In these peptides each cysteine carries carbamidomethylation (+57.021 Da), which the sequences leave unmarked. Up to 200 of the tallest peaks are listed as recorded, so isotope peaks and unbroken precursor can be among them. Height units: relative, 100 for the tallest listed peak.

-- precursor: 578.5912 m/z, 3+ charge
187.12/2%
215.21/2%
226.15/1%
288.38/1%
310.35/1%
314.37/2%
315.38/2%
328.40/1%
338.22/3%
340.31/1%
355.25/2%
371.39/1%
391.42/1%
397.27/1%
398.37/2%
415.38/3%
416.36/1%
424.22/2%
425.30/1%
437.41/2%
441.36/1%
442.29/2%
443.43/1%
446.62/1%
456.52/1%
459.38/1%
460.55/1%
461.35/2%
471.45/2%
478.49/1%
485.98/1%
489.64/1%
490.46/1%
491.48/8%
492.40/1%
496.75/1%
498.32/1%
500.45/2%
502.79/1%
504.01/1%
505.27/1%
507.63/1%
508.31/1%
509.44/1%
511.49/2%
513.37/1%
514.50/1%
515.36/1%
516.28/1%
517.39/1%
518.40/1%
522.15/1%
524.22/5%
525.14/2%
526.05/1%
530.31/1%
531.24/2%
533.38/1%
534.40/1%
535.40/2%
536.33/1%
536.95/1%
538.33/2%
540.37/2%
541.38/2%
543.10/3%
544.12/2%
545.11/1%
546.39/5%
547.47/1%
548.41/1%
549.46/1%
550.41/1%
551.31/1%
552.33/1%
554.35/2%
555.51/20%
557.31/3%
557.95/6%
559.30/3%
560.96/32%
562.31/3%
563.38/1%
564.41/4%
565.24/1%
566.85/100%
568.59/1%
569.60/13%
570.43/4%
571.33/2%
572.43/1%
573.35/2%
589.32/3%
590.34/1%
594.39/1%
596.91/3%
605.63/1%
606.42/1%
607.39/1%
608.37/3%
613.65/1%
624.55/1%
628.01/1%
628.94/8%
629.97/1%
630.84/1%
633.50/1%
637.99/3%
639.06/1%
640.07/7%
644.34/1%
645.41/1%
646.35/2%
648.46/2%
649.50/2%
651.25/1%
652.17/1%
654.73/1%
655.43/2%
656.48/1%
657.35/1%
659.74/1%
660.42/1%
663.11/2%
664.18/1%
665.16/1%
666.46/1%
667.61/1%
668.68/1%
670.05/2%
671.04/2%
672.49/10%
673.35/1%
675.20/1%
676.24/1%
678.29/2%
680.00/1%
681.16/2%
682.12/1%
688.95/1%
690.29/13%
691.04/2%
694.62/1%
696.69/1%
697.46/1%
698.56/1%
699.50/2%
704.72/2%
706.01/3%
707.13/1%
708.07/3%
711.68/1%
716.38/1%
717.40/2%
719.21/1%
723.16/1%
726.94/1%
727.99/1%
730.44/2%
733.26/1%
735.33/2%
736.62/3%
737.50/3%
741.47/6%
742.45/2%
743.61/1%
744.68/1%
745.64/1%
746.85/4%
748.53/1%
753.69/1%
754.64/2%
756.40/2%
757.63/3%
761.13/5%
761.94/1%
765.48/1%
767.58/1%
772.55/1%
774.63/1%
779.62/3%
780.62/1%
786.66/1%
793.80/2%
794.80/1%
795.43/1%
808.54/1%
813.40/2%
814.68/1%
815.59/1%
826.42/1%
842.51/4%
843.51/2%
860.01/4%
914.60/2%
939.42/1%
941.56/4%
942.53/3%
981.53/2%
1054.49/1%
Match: ENESFQWGTMSVYR
Posterior probability: 99%
Mods: none
Elemental formula: C76H108N20O25S
Error: +0.1 ppm
Intensity explained: 12%
Backbone bonds with an ion: 7 of 13
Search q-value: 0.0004
Residues whose order the peaks leave open: E1-S4, G8-T9, S11-V12, Y13-R14
Assigned peaks:
338.22 → y2
500.45 → y8²⁺
524.22 → y4
555.51 → y9-H2O²⁺
564.41 → y9²⁺
589.32 → b5-H2O
590.34 → b5-H2O iso1
628.94 → y10-H2O²⁺
637.99 → y10²⁺
655.43 → y5
672.49 → y11-H2O²⁺
735.33 → b6
813.40 → y7

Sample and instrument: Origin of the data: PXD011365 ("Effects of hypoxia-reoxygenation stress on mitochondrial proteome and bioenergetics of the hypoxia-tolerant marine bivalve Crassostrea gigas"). Organism of origin: Magallana gigas. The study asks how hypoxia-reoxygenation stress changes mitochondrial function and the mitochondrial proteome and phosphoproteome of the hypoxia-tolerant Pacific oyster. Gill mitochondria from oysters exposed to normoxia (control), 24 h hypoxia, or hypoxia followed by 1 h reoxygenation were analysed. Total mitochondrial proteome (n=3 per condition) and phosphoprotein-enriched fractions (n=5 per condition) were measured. Sample details: material: gill mitochondria; extract: phosphoprotein-enriched mitochondrial proteins. The digest was prepared with trypsin. Fragment m/z values are accurate only to about 0.5.